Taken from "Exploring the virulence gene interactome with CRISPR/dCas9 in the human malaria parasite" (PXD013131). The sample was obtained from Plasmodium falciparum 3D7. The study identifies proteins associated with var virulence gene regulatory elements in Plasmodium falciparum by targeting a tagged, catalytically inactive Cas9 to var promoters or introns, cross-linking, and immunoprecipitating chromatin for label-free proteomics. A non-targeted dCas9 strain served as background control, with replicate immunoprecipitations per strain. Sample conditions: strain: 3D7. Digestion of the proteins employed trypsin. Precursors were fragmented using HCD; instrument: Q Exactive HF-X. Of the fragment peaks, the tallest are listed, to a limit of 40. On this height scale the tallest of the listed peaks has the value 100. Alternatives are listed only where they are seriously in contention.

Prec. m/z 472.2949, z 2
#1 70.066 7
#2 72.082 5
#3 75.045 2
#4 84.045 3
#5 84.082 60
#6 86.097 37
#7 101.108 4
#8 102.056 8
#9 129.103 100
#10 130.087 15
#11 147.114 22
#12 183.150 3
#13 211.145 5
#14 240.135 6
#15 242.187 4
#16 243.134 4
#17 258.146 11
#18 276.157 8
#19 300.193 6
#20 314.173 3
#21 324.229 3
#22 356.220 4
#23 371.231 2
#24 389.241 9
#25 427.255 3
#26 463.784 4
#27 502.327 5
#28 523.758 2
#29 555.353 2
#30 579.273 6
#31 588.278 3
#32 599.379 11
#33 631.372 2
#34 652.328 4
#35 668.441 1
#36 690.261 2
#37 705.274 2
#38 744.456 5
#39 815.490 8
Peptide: KALEILEK
Estimated probability: 0.45
Other possibilities: KALELIEK (0.45); KAIEILEK (0.10)
Leucine and isoleucine cannot be told apart here.
Neutral mass: 942.575 Da
Peak assignments (best match): immonium E-H2O at 84.045; immonium K-NH3 at 84.082; immonium L/I at 86.097; a1 at 101.108; immonium E at 102.056; y1-H2O at 129.103; y1-NH3 at 130.087; y1 at 147.114; y2-H2O at 258.146; y2 at 276.157; int(ALE) at 314.173; int(LEI) at 356.220; y3-H2O at 371.231; y3 at 389.241; int(ALEI) at 427.255; p-NH3²⁺ at 463.784; y4 at 502.327; b5 at 555.353; y5 at 631.372; b6 at 668.441; y6 at 744.456; y7 at 815.490